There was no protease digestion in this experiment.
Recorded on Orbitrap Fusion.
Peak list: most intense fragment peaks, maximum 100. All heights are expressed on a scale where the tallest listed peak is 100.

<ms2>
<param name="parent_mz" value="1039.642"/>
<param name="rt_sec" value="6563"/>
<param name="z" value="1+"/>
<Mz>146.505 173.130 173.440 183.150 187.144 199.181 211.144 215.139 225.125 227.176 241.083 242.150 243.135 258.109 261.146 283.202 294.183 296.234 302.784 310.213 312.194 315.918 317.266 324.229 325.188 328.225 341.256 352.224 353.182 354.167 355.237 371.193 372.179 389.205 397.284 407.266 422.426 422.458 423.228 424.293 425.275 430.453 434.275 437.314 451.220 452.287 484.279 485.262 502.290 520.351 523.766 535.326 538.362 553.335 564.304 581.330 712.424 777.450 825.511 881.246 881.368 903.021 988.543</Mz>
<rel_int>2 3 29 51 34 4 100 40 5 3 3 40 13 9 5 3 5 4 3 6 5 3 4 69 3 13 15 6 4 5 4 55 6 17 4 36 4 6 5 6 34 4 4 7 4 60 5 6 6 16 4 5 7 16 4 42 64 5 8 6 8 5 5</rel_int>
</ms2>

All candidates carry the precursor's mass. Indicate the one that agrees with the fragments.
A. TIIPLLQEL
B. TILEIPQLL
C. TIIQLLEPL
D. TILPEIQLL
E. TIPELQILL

Candidate A: TIIPLLQEL.

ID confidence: 99%
Explained peaks:
m/z 324.229: internal IIP
m/z 712.424: y6
m/z 452.287: internal PLLQ
m/z 371.193: y3-H2O
m/z 581.330: internal PLLQE
m/z 215.139: b2
m/z 407.266: b4-H2O
m/z 187.144: a2
m/z 425.275: b4
m/z 389.205: y3
m/z 520.351: b5-H2O
m/z 243.135: y2-H2O
m/z 328.225: b3
m/z 825.511: y7
m/z 538.362: b5
m/z 437.314: internal IIPL
m/z 502.290: y4
m/z 485.262: y4-NH3
m/z 261.146: y2
m/z 484.279: y4-H2O
m/z 397.284: a4
m/z 355.237: internal LLQ